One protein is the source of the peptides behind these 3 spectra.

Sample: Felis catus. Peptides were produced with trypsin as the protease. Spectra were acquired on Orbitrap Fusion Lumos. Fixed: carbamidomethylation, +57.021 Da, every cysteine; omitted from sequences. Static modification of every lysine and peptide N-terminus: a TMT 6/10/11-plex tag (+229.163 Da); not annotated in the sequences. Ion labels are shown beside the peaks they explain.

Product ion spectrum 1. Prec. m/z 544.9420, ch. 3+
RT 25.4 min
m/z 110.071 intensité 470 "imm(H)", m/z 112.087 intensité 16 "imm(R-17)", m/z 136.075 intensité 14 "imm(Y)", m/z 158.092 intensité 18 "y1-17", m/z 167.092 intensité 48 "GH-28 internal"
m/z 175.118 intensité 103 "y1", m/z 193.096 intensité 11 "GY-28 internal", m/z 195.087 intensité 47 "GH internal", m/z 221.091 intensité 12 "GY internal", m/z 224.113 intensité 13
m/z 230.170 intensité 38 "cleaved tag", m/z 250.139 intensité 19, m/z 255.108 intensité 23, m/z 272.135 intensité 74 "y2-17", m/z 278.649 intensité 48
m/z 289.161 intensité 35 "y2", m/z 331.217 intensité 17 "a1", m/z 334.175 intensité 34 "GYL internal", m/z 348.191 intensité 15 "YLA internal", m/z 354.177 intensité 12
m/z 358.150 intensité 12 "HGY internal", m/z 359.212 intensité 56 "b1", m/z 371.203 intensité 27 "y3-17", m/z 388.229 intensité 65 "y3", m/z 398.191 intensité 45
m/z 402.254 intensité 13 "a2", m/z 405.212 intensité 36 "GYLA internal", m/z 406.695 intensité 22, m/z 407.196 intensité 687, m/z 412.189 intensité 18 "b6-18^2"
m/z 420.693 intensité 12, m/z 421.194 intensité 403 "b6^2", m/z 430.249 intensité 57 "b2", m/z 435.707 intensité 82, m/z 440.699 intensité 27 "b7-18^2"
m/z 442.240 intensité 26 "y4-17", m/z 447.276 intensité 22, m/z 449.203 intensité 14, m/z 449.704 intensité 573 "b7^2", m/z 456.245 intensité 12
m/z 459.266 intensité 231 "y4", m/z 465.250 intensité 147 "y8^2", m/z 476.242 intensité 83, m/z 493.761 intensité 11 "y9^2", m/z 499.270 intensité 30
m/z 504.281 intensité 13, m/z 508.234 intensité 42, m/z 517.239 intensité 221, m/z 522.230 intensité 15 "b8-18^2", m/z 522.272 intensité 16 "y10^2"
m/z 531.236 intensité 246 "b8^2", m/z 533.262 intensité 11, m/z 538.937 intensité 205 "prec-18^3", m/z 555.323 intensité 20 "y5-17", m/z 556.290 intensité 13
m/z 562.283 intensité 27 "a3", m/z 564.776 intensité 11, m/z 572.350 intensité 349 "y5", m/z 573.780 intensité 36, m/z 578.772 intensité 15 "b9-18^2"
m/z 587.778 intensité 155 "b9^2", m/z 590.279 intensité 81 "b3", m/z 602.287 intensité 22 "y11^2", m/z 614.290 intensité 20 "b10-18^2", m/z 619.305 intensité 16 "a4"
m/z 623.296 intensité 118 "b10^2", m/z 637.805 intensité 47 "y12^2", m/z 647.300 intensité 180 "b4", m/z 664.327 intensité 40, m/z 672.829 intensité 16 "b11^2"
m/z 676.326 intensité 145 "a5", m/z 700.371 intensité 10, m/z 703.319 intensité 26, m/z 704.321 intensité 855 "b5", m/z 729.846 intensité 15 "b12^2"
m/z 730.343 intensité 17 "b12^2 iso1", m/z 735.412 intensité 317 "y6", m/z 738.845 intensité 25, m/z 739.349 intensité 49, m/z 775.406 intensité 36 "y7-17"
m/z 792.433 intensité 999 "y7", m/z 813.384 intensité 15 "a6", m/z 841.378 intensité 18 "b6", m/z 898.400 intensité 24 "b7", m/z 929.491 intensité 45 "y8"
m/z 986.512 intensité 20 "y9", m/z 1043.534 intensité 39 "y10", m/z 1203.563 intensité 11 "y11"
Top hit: EACGGHGYLAVNR (almost certain)

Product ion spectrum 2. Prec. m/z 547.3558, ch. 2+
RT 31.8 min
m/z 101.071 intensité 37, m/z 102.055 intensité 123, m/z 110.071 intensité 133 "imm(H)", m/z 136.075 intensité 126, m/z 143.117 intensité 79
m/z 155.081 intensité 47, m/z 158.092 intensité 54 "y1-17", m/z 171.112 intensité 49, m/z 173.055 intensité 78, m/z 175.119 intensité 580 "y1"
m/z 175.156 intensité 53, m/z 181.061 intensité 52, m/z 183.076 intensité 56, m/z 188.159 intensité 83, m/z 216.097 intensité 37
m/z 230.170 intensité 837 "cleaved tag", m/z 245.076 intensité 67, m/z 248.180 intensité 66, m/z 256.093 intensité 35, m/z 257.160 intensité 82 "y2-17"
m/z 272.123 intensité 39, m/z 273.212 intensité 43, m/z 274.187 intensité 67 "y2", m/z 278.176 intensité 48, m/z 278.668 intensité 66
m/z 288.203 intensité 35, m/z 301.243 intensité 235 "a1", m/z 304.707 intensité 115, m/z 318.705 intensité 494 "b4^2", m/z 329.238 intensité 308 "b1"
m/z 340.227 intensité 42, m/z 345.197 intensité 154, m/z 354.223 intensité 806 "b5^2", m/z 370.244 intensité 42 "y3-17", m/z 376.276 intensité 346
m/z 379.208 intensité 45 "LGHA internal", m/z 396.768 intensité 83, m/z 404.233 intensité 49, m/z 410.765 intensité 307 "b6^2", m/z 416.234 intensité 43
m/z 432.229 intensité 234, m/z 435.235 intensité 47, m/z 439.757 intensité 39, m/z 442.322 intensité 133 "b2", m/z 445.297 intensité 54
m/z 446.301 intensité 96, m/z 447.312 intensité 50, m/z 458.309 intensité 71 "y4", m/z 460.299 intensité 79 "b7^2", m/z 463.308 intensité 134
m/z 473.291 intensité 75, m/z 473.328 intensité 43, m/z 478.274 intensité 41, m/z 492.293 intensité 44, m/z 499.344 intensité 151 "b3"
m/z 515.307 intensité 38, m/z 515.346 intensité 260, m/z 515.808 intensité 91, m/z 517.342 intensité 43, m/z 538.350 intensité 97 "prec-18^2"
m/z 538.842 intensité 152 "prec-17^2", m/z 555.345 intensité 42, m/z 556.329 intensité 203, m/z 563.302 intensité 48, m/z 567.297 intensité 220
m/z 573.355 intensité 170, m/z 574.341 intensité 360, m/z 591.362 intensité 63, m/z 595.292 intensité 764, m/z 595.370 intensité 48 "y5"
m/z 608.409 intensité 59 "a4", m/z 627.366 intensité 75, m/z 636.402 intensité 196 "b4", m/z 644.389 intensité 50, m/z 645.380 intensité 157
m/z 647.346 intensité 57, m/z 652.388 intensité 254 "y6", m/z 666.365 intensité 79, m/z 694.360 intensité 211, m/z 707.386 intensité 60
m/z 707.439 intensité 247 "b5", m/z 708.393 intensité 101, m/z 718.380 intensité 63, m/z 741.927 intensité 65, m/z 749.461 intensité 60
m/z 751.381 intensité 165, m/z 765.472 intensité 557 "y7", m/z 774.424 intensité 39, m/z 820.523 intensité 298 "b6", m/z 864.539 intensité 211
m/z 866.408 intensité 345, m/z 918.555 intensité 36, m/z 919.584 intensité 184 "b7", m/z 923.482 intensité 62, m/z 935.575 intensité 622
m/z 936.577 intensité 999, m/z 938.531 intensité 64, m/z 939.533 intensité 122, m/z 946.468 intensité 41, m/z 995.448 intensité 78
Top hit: VLGHALVR (almost certain)

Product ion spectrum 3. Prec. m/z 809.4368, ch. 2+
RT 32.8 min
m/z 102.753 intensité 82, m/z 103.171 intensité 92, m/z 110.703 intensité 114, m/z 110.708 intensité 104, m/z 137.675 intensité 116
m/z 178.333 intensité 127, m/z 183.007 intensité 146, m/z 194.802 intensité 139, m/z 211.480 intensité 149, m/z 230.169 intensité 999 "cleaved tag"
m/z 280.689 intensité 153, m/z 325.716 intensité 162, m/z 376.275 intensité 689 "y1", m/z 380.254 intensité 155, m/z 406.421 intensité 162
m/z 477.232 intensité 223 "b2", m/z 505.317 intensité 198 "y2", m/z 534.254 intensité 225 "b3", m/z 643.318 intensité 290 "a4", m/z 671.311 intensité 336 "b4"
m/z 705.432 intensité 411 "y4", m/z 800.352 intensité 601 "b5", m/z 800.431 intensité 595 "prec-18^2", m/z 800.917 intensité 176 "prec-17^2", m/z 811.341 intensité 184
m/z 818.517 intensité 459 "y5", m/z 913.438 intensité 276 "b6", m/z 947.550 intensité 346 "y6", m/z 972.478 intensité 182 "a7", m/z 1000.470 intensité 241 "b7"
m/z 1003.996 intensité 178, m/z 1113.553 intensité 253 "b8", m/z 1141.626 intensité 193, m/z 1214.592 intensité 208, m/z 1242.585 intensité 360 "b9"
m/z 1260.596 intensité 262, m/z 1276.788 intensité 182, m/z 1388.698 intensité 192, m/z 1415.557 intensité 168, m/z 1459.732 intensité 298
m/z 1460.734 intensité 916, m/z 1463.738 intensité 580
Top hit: SCGHELSLEK (almost certain)

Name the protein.
Acyl-coenzyme A oxidase (ACOX3, A0ABI7Z2U2).

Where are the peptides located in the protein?
SCGHELSLEK (64-73), VLGHALVR (85-92), EACGGHGYLAVNR (424-436).

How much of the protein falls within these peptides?
4%, that is 31 of 700 residues.